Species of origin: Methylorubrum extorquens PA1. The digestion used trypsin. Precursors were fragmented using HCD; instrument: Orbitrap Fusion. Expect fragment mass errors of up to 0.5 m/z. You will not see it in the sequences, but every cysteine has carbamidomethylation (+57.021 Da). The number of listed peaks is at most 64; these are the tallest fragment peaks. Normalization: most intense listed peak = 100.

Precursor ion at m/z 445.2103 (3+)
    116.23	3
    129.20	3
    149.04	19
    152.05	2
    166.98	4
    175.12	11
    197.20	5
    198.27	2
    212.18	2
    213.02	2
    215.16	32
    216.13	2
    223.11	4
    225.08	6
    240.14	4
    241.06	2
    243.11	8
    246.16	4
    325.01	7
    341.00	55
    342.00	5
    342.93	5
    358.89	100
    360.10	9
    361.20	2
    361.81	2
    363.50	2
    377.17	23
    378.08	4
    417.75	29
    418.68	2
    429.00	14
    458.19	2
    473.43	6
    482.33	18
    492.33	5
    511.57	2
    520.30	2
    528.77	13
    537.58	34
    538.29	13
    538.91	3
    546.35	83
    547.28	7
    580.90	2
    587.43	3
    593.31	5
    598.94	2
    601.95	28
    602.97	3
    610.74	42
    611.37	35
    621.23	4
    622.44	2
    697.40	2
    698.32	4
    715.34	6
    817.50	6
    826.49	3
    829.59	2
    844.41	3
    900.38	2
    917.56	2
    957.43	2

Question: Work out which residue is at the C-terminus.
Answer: R = arginine.

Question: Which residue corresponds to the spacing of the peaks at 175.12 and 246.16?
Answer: The residue mass of alanine (A) is 71.04, which matches the gap of 71.04.

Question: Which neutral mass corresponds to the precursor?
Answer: 1332.609 Da [(m/z − 1.00728) × 3].

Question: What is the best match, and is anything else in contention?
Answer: LEQEGREDMAR
Chance of being right: 99%

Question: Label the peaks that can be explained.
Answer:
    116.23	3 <?>
    129.20	3 <?>
    149.04	19 <?>
    152.05	2 <?>
    166.98	4 <?>
    175.12	11 <y1>
    197.20	5 <?>
    198.27	2 <?>
    212.18	2 <?>
    213.02	2 <?>
    215.16	32 <a2>
    216.13	2 <?>
    223.11	4 <?>
    225.08	6 <b2-18>
    240.14	4 <?>
    241.06	2 <?>
    243.11	8 <b2>
    246.16	4 <y2>
    325.01	7 <?>
    341.00	55 <?>
    342.00	5 <?>
    342.93	5 <?>
    358.89	100 <?>
    360.10	9 <?>
    361.20	2 <?>
    361.81	2 <?>
    363.50	2 <?>
    377.17	23 <y3>
    378.08	4 <y3 isotope>
    417.75	29 <y7^2+>
    418.68	2 <?>
    429.00	14 <?>
    458.19	2 <?>
    473.43	6 <?>
    482.33	18 <y8^2+>
    492.33	5 <y4>
    511.57	2 <?>
    520.30	2 <?>
    528.77	13 <?>
    537.58	34 <?>
    538.29	13 <?>
    538.91	3 <?>
    546.35	83 <y9^2+>
    547.28	7 <?>
    580.90	2 <?>
    587.43	3 <?>
    593.31	5 <?>
    598.94	2 <?>
    601.95	28 <y10-18^2+>
    602.97	3 <?>
    610.74	42 <y10^2+>
    611.37	35 <?>
    621.23	4 <y5>
    622.44	2 <?>
    697.40	2 <?>
    698.32	4 <?>
    715.34	6 <?>
    817.50	6 <?>
    826.49	3 <?>
    829.59	2 <?>
    844.41	3 <?>
    900.38	2 <?>
    917.56	2 <?>
    957.43	2 <b8>